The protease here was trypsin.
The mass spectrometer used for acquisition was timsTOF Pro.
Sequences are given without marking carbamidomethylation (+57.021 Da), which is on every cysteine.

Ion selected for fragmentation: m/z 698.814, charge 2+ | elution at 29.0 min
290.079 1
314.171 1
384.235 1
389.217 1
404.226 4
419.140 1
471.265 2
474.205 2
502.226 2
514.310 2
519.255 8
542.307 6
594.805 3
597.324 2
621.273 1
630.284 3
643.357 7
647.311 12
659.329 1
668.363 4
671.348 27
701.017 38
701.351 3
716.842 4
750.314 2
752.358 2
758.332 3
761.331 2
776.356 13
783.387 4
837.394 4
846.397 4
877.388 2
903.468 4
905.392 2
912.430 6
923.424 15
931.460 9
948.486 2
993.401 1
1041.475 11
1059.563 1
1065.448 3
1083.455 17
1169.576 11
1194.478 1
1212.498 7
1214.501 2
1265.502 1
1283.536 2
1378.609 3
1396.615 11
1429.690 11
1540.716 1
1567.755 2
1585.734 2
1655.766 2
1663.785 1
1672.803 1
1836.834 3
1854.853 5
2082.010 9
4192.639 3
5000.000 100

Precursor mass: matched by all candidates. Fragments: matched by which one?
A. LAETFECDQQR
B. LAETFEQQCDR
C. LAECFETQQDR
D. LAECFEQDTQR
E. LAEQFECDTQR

Which one? D, LAECFEQDTQR. The b and y ion matches total 4 for A, 4 for B, 10 for C, 13 for D and 7 for E.

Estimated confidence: 0.99
Peak annotations: 404.226 y3, 519.255 y4, 647.311 y5, 776.356 y6, 923.424 y7, 1083.455 y8, 1212.498 y9, 1283.536 y10, 314.171 b3, 474.205 b4, 621.273 b5, 750.314 b6, 993.401 b8, 502.226 y4-17, 630.284 y5-17, 1065.448 y8-18, 1194.478 y9-18, 1396.615 precursor